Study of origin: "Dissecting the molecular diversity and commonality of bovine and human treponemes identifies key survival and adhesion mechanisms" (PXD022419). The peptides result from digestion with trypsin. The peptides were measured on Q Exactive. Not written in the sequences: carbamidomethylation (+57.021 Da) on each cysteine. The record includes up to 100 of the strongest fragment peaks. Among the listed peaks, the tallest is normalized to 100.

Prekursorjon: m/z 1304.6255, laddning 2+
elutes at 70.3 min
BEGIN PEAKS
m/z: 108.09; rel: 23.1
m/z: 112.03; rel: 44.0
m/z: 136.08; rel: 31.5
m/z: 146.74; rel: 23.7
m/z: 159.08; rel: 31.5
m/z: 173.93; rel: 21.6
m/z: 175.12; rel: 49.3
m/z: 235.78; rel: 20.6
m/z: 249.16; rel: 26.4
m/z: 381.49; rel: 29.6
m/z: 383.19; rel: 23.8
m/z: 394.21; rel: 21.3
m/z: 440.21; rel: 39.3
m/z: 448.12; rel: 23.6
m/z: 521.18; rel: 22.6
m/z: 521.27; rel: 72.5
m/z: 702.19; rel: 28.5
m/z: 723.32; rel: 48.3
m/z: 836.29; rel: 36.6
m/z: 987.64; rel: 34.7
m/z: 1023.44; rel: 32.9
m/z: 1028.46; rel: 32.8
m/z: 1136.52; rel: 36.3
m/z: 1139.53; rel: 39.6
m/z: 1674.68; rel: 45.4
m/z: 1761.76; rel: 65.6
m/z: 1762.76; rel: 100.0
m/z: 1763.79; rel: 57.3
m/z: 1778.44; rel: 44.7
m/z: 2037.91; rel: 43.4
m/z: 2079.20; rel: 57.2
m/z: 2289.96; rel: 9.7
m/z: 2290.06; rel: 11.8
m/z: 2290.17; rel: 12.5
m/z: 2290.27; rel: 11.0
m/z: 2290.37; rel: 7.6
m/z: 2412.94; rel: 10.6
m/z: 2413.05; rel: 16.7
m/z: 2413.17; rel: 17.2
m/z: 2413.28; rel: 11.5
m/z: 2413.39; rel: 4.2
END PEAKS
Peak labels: y1 +R (175.12), y5 (521.27), y7 +SD (723.32), y9 +NW (1023.44), y10 +L (1136.52), y15 (1761.76), y17 +YI (2037.91), b4-H2O (383.19), b5-H2O (440.21), Y immonium (136.08), y15 M+1 (1762.76)
Call: ELGTGIYISNFNYLNWSDTSSAR
Match confidence: 0.90
Mods: none; Calculated monoisotopic mass: 2607.2241 Da; Precursor error: +4.7 ppm; Matched intensity: 41%; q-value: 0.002; Protein: Zn-dependent protease (TPE_1903, S5ZP27); Precursor neutral mass: 2607.236 Da